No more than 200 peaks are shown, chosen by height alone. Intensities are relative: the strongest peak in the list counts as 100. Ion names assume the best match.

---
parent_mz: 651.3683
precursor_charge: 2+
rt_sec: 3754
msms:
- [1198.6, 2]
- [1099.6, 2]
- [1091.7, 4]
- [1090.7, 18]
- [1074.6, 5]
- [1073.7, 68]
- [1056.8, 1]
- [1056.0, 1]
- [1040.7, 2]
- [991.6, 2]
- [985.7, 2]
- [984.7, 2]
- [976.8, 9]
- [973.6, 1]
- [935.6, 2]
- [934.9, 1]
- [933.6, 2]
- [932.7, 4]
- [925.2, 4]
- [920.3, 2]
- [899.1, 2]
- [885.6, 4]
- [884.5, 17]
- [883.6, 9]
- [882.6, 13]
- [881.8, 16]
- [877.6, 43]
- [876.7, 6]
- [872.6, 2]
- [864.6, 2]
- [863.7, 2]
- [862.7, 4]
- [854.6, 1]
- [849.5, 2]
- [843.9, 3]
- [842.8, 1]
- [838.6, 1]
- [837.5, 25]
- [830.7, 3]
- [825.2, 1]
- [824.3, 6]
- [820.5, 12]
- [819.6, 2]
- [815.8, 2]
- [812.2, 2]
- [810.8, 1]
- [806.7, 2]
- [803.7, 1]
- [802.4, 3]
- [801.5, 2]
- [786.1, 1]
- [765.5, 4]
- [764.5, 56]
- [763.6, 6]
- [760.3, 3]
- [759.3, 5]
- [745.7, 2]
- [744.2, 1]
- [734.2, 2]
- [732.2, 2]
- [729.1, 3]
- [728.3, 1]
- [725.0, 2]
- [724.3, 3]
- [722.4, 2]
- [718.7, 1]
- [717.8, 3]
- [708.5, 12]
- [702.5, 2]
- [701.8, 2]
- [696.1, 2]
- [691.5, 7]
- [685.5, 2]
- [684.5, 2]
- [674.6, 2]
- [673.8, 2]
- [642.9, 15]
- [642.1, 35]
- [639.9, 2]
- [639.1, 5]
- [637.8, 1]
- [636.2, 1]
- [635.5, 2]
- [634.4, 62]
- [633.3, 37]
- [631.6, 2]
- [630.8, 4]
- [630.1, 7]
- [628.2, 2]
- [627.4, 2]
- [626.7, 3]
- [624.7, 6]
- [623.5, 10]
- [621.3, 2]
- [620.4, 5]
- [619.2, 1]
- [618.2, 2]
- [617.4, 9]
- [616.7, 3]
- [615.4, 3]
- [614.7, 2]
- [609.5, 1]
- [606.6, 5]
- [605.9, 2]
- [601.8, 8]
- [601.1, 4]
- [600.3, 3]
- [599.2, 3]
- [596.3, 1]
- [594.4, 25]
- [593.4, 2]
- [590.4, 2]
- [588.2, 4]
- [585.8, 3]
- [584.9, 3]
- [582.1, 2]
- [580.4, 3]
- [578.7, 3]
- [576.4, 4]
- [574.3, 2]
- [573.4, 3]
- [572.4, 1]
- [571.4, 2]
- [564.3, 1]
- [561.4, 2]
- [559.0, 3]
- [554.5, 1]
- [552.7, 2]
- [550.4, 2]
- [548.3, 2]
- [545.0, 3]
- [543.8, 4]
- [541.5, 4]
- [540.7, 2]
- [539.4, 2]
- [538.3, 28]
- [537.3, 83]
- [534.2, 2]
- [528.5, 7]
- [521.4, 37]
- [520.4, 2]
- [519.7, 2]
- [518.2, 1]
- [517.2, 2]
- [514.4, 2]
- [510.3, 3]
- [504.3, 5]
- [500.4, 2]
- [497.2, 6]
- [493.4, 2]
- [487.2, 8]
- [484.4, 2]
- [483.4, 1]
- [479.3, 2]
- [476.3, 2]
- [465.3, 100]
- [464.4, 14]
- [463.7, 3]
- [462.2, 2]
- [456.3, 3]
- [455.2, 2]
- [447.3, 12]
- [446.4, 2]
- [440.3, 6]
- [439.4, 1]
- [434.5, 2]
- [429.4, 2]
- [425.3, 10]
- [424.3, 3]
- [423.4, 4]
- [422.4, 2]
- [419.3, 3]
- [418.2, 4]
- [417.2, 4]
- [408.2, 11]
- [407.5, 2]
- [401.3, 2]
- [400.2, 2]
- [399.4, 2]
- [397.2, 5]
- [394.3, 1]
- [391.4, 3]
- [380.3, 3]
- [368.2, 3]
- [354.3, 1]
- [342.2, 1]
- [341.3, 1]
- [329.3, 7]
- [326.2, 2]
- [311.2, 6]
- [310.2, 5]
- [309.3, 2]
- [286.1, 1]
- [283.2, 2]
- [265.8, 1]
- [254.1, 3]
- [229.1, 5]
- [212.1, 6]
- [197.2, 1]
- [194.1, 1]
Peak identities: 311.2 y3 +VGK[+8.0142]; 465.3 y5 +PG; 594.4 y6 +E; 764.5 y8 +IG; 877.6 y9 +L; 976.8 y10 +V; 1073.7 y11 +P; 537.3 y11^2; 229.1 b2 +NN; 326.2 b3 +P; 425.3 b4 +V; 538.3 b5 +L; 708.5 b7 +IG; 837.5 b8 +E; 1090.7 b11 +PGV; 447.3 y5-H2O; 408.2 b4-NH3; 520.4 b5-H2O; 521.4 b5-NH3; 691.5 b7-NH3; 819.6 b8-H2O; 820.5 b8-NH3; 397.2 a4; 510.3 a5; 623.5 a6; 642.1 parent-H2O^2; 539.4 b5 M+1; 765.5 y8 M+1; 838.6 b8 M+1; 1074.6 y11 M+1; 1091.7 b11 M+1
Sequences that fit: {"NNPVLIGEPGVGK[+8.0142]": 0.99}
PTMs: a heavy SILAC label on K13 | Error: -0.8 ppm | Intensity explained: 51% | Bonds covered: 8 of 12 | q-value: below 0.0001

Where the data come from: Organism(s): Staphylococcus aureus subsp. aureus str. Newman. The digesting enzyme was trypsin. MS/MS fragmentation: CID. Fragment tolerance: 0.5 m/z.